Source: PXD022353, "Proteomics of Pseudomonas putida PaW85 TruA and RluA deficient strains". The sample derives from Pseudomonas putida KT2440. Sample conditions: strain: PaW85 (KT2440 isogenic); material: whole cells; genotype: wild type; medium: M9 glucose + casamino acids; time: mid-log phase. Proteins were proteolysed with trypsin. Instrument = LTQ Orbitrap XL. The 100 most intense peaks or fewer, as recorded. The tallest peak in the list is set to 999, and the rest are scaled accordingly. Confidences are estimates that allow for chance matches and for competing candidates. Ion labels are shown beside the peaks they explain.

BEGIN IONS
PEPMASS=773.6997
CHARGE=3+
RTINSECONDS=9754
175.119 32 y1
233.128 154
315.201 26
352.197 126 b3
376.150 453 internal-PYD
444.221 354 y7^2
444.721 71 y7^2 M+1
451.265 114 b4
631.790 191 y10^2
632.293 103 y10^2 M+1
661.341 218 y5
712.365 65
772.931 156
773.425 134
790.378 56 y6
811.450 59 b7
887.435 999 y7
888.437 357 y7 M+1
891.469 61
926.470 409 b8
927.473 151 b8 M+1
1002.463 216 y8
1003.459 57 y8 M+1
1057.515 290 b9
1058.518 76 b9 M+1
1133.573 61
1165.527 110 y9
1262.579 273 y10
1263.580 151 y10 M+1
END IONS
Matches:
1. ITHVFNVDMPYDPESYVHR 99%
Mods: none
Bond coverage: 11 of 18
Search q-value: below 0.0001
Protein match: ATP-dependent RNA helicase DeaD (deaD, Q88LR1)
Protein's organism: Pseudomonas putida